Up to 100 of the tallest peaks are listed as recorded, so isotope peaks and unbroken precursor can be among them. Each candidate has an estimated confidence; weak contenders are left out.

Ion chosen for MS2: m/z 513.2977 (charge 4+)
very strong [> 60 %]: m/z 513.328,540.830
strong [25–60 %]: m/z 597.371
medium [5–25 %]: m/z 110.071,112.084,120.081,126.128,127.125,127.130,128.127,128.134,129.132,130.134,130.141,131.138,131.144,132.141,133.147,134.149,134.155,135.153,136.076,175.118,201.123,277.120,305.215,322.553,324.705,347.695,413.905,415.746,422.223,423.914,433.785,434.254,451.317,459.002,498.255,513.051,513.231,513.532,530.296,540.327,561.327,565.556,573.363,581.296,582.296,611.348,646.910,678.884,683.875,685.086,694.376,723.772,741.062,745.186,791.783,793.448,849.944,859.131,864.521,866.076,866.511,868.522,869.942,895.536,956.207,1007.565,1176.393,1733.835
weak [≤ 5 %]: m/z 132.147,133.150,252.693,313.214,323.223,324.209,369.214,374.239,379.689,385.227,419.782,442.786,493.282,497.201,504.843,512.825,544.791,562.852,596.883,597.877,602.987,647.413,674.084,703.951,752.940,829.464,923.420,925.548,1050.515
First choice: [TMTpro]-EK[TMTpro]VDLVLM[Oxidation]HWR (99%)
Mods: a TMTpro tag on the N-terminus, a TMTpro tag on K2 and oxidation on M8
Monoisotopic mass: 2049.1690 Da
Protein match: DnaJ homolog subfamily C member 13 (DNAJC13, O75165)
Residues: 717-727
Species: Homo sapiens
Measured neutral mass: 2049.162 Da
Order not fixed by the main ion series: V3-D4, L7-M8, H9-W10
Explained peaks: 540.830 b4²⁺; 597.371 b5²⁺; 581.296 y4-CH4SO; 132.141 reporter; 646.910 b6²⁺; 127.125 reporter; 175.118 y1; 129.132 reporter; 130.141 reporter; 131.144 reporter; 131.138 reporter; 498.255 y3; 135.153 reporter; 133.147 reporter; 127.130 reporter; 130.134 reporter; 126.128 reporter; 128.127 reporter; 793.448 y6-CH4SO; 134.149 reporter; 128.134 reporter; 305.215 cleaved tag; 582.296 y4-CH4SO M+1; 134.155 reporter; 110.071 imm H; 433.785 b2²⁺; 434.254 b1; 694.376 y5-CH4SO; 597.877 b5²⁺ M+1; 132.147 reporter; 133.150 reporter; 379.689 y5²⁺; 647.413 b6²⁺ M+1

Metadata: The biological source of the sample is Homo sapiens. Peptides were produced with trypsin as the protease. How were the spectra acquired? On Orbitrap Astral, using HCD.